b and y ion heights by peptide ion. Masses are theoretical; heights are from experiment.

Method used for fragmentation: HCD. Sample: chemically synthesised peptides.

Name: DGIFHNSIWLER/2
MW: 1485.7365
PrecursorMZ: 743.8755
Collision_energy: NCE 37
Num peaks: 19
173.056 5 b2
175.119 35 y1
286.140 23 b3
304.162 9 y2
417.246 10 y3
527.775 24 y8++
570.267 9 b5
592.298 2 b10++
601.309 5 y9++
603.325 23 y4
684.310 4 b6
686.362 1 y11++
716.409 12 y5
771.342 4 b7
803.441 46 y6
884.426 4 b8
917.484 100 y7
1054.543 54 y8
1201.611 26 y9

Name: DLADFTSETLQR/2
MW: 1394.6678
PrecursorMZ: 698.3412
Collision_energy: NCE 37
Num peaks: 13
175.119 29 y1
229.118 100 b2
300.155 21 b3
303.178 17 y2
415.182 15 b4
416.262 10 y3
517.309 33 y4
646.352 20 y5
733.384 71 y6
834.432 91 y7
981.500 64 y8
1096.527 58 y9
1167.564 39 y10

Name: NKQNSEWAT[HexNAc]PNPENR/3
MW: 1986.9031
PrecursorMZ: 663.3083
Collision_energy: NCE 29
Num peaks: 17
175.119 7 y1
243.145 19 b2
258.132 1 y4++
289.162 11 y2
363.680 14 y6++
371.204 15 b3
444.204 2 b7++
479.723 2 b8++
485.247 2 b4
515.257 32 y4
572.279 5 b5
629.300 8 y5
701.321 14 b6
726.353 100 y6
887.401 13 b7
958.438 18 b8
1416.639 2 y10

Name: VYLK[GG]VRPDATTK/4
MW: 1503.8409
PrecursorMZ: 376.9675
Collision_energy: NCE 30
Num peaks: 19
147.113 42 y1
175.108 2 y3++
248.160 34 y2
263.139 22 b2
316.666 5 y6++
349.208 11 y3
376.223 2 b3
394.717 14 y7++
414.910 9 y10+++
420.245 21 y4
444.251 100 y8++
469.265 6 y11+++
535.272 2 y5
543.309 2 b8++
565.320 78 y9++
621.862 33 y10++
632.325 16 y6
788.426 3 y7
887.495 7 y8

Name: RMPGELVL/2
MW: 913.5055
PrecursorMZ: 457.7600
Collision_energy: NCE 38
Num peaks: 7
132.102 17 y1
231.170 5 y2
288.149 7 b2
442.223 6 b4
571.266 100 b5
684.350 37 b6
783.418 3 b7

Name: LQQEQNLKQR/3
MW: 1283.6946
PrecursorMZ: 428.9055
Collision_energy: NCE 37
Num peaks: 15
175.119 66 y1
216.140 3 y3++
242.150 18 b2
272.682 4 y4++
303.178 82 y2
329.703 8 y5++
393.733 6 y6++
431.272 100 y3
458.254 6 y7++
499.251 1 b4
544.357 53 y4
658.399 69 y5
786.458 48 y6
915.501 32 y7
1043.559 2 y8